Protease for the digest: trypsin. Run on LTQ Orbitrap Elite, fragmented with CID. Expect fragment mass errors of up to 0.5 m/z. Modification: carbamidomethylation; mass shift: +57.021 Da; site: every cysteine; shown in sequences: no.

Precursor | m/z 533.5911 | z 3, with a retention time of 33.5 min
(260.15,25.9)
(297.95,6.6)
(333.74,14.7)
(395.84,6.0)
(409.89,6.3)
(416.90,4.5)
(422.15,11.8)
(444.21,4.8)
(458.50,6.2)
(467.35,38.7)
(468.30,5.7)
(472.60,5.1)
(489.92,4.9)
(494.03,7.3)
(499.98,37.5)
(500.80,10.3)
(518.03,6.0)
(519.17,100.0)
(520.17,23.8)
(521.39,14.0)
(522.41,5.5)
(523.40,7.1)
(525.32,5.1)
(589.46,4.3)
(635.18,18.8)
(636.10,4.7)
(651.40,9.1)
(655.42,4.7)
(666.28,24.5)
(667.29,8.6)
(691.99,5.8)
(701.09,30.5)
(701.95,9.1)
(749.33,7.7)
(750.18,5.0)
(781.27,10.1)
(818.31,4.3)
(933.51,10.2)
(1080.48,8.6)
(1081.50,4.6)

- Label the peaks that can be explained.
  422.15 = y3 +SCR | 519.17 = y4 +P | 260.15 = y4^2+ | 666.28 = y5 +F | 333.74 = y5^2+ | 781.27 = y6 +D | 472.60 = y7^2+ +Y | 651.40 = y10^2+ +KTQ | 701.09 = y11^2+ +V | 749.33 = y12^2+ +P | 499.98 = y12^3+ | 655.42 = b6 | 818.31 = b7 +Y | 409.89 = b7^2+ | 933.51 = b8 +D | 467.35 = b8^2+ | 1080.48 = b9 +F | 589.46 = b10^2+ +P | 520.17 = y4 iso1 | 667.29 = y5 iso1 | 1081.50 = b9 iso1

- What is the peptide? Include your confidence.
  TPVKTQYDFPSCR (99%)

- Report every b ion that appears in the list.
  b6, b7, b8, b9 and b10.

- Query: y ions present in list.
  y3, y4, y5, y6, y7, y10, y11 and y12.